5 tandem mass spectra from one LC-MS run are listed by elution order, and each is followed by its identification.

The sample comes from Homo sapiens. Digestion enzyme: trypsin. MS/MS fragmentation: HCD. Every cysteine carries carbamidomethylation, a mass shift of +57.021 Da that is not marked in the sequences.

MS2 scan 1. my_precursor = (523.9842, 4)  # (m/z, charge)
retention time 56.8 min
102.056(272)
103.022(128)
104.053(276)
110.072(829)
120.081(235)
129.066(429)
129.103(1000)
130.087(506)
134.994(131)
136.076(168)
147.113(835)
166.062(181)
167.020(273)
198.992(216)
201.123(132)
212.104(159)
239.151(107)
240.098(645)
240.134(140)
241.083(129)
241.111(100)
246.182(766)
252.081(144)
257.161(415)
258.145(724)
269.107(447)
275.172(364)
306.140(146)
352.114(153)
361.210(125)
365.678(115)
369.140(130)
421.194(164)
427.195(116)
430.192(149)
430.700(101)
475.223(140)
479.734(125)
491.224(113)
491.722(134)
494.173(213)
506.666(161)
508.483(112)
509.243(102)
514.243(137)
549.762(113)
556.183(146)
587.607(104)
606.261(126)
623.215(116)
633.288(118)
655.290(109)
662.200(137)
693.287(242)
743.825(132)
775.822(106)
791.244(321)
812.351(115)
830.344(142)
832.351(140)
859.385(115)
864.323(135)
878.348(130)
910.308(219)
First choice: MHARDFTVSAM[Oxidation]HGDMDQK (90%)
Peak labels: 147.11 -> y(1), 275.17 -> y(2), 693.29 -> y(6), 830.34 -> y(7), 491.22 -> y(17)^4+, 269.11 -> b(2), 306.14 -> b(5)^2+, 859.39 -> b(7), 430.19 -> b(7)^2+, 479.73 -> b(8)^2+, 129.10 -> y(1)-18, 130.09 -> y(1)-17, 257.16 -> y(2)-18, 258.15 -> y(2)-17, 421.19 -> b(7)-18^2+, 514.24 -> b(9)-18^2+, 549.76 -> b(10)-18^2+, 241.11 -> a(2), 104.05 -> immonium M, 110.07 -> immonium H, 120.08 -> immonium F

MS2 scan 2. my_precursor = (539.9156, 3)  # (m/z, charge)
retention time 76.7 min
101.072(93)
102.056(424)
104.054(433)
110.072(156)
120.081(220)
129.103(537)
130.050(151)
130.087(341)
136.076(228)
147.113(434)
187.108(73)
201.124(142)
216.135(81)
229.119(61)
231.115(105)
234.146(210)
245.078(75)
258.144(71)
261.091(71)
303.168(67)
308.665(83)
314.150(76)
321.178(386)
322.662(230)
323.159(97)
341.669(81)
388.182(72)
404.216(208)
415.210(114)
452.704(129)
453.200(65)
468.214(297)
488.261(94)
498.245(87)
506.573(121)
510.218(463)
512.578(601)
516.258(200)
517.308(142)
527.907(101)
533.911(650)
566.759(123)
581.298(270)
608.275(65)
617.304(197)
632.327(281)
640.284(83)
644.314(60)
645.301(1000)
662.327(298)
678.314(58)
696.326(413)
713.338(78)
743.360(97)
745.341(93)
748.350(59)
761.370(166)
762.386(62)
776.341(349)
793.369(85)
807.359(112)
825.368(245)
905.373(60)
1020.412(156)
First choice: QFRTEMEDLM[Oxidation]SSK (99%)
Peak labels: 147.11 -> y(1), 234.15 -> y(2), 321.18 -> y(3), 468.21 -> y(4), 581.30 -> y(5), 696.33 -> y(6), 825.37 -> y(7), 745.34 -> y(12)^2+, 662.33 -> b(5), 793.37 -> b(6), 129.10 -> y(1)-18, 130.09 -> y(1)-17, 216.14 -> y(2)-18, 303.17 -> y(3)-18, 404.22 -> y(4)-64, 632.33 -> y(6)-64, 678.31 -> y(6)-18, 761.37 -> y(7)-64, 807.36 -> y(7)-18, 713.34 -> y(12)-64^2+, 415.21 -> b(3)-17, 516.26 -> b(4)-17, 258.14 -> b(4)-18^2+, 644.31 -> b(5)-18, 645.30 -> b(5)-17, 322.66 -> b(5)-18^2+, 776.34 -> b(6)-17, 388.18 -> b(6)-18^2+, 452.70 -> b(7)-18^2+, 453.20 -> b(7)-17^2+, 1020.41 -> b(8)-17, 510.22 -> b(8)-18^2+, 566.76 -> b(9)-18^2+, 640.28 -> b(10)-18^2+, 101.07 -> a(1), 533.91 -> precursor-18^3+, 201.12 -> DL-28 internal, 229.12 -> DL internal, 245.08 -> ED internal, 261.09 -> EM internal, 102.06 -> immonium E, 104.05 -> immonium M, 120.08 -> immonium F

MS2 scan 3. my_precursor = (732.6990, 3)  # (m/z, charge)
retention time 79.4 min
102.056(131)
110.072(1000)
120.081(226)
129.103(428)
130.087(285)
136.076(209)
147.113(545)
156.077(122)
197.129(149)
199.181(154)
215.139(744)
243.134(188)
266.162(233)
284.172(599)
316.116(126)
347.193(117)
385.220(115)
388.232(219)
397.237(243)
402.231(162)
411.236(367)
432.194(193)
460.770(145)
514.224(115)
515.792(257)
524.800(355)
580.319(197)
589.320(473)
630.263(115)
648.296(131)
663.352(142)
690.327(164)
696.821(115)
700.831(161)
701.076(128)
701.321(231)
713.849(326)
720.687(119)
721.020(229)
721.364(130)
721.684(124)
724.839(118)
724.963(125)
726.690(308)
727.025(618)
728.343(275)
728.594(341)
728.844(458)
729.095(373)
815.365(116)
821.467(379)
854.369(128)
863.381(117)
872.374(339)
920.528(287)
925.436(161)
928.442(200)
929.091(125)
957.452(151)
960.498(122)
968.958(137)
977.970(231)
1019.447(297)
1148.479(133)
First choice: EILTRAHVQEFGSVDDDHK (99%)
Peak labels: 147.11 -> y(1), 284.17 -> y(2), 514.22 -> y(4), 872.37 -> y(8), 1019.45 -> y(9), 1148.48 -> y(10), 243.13 -> b(2), 821.47 -> b(7), 411.24 -> b(7)^2+, 920.53 -> b(8), 460.77 -> b(8)^2+, 524.80 -> b(9)^2+, 589.32 -> b(10)^2+, 129.10 -> y(1)-18, 130.09 -> y(1)-17, 266.16 -> y(2)-18, 854.37 -> y(8)-18, 630.26 -> y(11)-17^2+, 968.96 -> y(17)-17^2+, 402.23 -> b(7)-18^2+, 515.79 -> b(9)-18^2+, 580.32 -> b(10)-18^2+, 102.06 -> a(1), 215.14 -> a(2), 726.69 -> precursor-18^3+, 727.03 -> precursor-17^3+, 110.07 -> immonium H, 120.08 -> immonium F

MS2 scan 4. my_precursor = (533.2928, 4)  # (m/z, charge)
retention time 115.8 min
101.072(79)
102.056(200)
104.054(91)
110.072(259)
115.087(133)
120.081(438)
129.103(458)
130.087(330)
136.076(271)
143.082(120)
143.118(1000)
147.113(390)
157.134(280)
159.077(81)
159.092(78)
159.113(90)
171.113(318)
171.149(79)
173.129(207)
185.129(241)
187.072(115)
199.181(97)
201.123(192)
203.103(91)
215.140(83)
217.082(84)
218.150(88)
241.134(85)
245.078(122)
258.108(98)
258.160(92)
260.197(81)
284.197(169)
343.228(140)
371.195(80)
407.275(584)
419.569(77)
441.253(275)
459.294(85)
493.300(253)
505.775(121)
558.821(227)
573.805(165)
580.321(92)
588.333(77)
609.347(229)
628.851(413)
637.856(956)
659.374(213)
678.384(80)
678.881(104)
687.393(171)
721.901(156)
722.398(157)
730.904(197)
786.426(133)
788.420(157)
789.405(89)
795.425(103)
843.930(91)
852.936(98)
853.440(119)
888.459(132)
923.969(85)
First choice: GILAADESVGTMGN[Deamidated]RLQRIK (90%) or GILAADESVGTMGNRLQ[Deamidated]RIK (5%)
Peak labels for the first candidate: 147.11 -> y(1), 260.20 -> y(2), 407.28 -> y(6)^2+, 493.30 -> y(8)^2+, 558.82 -> y(9)^2+, 609.35 -> y(10)^2+, 637.86 -> y(11)^2+, 687.39 -> y(12)^2+, 730.90 -> y(13)^2+, 795.43 -> y(14)^2+, 852.94 -> y(15)^2+, 888.46 -> y(16)^2+, 923.97 -> y(17)^2+, 171.11 -> b(2), 284.20 -> b(3), 129.10 -> y(1)-18, 130.09 -> y(1)-17, 628.85 -> y(11)-18^2+, 678.38 -> y(12)-18^2+, 678.88 -> y(12)-17^2+, 721.90 -> y(13)-18^2+, 722.40 -> y(13)-17^2+, 786.43 -> y(14)-18^2+, 843.93 -> y(15)-18^2+, 143.12 -> a(2), 115.09 -> AA-28 internal, 143.08 -> AA internal, 157.13 -> LA-28 internal, 159.08 -> GT internal, 185.13 -> LA internal, 187.07 -> AD internal, 217.08 -> ES internal, 245.08 -> DE internal, 258.11 -> AAD internal, 371.20 -> LAAD internal, 101.07 -> immonium Q, 102.06 -> immonium E, 104.05 -> immonium M, 853.44 -> y(15)^2+ 13C

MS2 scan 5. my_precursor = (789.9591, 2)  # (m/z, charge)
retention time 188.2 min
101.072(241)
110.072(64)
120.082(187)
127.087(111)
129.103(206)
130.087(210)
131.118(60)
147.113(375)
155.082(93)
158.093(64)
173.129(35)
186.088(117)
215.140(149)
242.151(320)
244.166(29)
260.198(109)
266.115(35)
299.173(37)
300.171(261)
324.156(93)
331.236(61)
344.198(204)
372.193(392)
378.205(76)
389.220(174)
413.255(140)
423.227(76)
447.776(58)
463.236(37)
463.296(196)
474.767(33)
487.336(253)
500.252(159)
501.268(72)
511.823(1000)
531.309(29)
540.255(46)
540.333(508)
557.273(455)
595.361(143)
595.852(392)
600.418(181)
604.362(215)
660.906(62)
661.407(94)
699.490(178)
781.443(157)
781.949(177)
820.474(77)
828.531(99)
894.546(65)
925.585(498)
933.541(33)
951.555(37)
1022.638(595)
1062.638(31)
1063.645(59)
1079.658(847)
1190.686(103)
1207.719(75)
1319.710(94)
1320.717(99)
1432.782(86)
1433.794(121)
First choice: [Gln->pyro-Glu]-QFIQGPPEVIRALK (99%)
Peak labels: 147.11 -> y(1), 260.20 -> y(2), 331.24 -> y(3), 487.34 -> y(4), 600.42 -> y(5), 699.49 -> y(6), 828.53 -> y(7), 925.59 -> y(8), 463.30 -> y(8)^2+, 1022.64 -> y(9), 511.82 -> y(9)^2+, 1079.66 -> y(10), 540.33 -> y(10)^2+, 1207.72 -> y(11), 604.36 -> y(11)^2+, 660.91 -> y(12)^2+, 372.19 -> b(3), 500.25 -> b(4), 557.27 -> b(5), 1319.71 -> b(12), 129.10 -> y(1)-18, 130.09 -> y(1)-17, 1062.64 -> y(10)-17, 1190.69 -> y(11)-17, 595.36 -> y(11)-18^2+, 595.85 -> y(11)-17^2+, 344.20 -> a(3), 781.44 -> precursor-17^2+, 127.09 -> GP-28 internal, 155.08 -> GP internal, 158.09 -> QG-28 internal, 186.09 -> QG internal, 242.15 -> IQ internal, 299.17 -> IQG internal, 324.16 -> PPE internal, 389.22 -> FIQ internal, 423.23 -> PPEV internal, 101.07 -> immonium Q, 120.08 -> immonium F, 661.41 -> y(12)^2+ 13C, 781.95 -> precursor-17^2+ 13C, 1320.72 -> b(12) 13C